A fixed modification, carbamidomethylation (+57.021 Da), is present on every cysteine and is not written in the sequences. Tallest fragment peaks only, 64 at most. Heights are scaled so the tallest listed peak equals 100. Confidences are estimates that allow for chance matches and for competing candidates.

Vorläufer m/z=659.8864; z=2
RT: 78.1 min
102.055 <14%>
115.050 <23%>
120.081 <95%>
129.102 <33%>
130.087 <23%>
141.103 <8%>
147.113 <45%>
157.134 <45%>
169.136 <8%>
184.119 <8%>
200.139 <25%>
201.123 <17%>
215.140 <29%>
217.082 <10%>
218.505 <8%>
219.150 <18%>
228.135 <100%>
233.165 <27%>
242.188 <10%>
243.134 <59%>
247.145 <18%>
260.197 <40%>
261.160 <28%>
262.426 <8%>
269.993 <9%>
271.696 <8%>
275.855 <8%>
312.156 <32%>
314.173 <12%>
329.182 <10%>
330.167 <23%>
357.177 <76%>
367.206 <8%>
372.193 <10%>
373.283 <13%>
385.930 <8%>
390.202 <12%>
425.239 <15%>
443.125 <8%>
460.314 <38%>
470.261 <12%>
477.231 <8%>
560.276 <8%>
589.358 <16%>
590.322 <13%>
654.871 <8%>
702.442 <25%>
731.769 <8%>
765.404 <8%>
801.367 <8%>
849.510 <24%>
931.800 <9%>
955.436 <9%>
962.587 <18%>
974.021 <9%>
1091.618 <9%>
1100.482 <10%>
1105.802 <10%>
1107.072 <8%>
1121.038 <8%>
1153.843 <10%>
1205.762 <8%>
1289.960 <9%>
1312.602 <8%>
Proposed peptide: (carb)-ALELFLESLLK 99%
Mods: carbamylation on the N-terminus
Molecular formula: C62H103N13O18
Precursor error: +2.9 ppm
Intensity explained: 71%
Cleavages seen: 10 of 10
Source protein: Dr1-associated corepressor (DRAP1, Q14919)
Location: 41-51
Residues the ladder does not order: none
Annotation:
102.055 <14%> Imm-E
115.050 <23%> b(1)
120.081 <95%> Imm-F
129.102 <33%> y(1)-H2O
130.087 <23%> y(1)-NH3
141.103 <8%> ?
147.113 <45%> y(1)
157.134 <45%> ?
169.136 <8%> ?
184.119 <8%> ?
200.139 <25%> a(2)
201.123 <17%> int. SL
215.140 <29%> int. LE-CO
217.082 <10%> int. ES
218.505 <8%> ?
219.150 <18%> ?
228.135 <100%> b(2)
233.165 <27%> int. LF-CO
242.188 <10%> y(2)-H2O
243.134 <59%> int. LE
247.145 <18%> ?
260.197 <40%> y(2)
261.160 <28%> int. LF
262.426 <8%> ?
269.993 <9%> ?
271.696 <8%> ?
275.855 <8%> ?
312.156 <32%> int. LES-H2O
314.173 <12%> ?
329.182 <10%> a(3)
330.167 <23%> int. LES
357.177 <76%> b(3)
367.206 <8%> ?
372.193 <10%> int. ELF-H2O
373.283 <13%> y(3)
385.930 <8%> ?
390.202 <12%> int. ELF
425.239 <15%> ?
443.125 <8%> ?
460.314 <38%> y(4)
470.261 <12%> b(4)
477.231 <8%> ?
560.276 <8%> ?
589.358 <16%> y(5)
590.322 <13%> ?
654.871 <8%> ?
702.442 <25%> y(6)
731.769 <8%> ?
765.404 <8%> ?
801.367 <8%> ?
849.510 <24%> y(7)
931.800 <9%> ?
955.436 <9%> ?
962.587 <18%> y(8)
974.021 <9%> ?
1091.618 <9%> ?
1100.482 <10%> ?
1105.802 <10%> ?
1107.072 <8%> ?
1121.038 <8%> ?
1153.843 <10%> ?
1205.762 <8%> ?
1289.960 <9%> ?
1312.602 <8%> ?

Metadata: The material is from Homo sapiens. Sample conditions: clinical group: histologically normal; time: adult; material: monocytes; extract: basic reversed-phase peptide fractionation; method: basic reversed-phase fractionation, LTQ Orbitrap Velos; fraction: 03. The enzyme used for digestion was trypsin. The peptide ions were fragmented by HCD.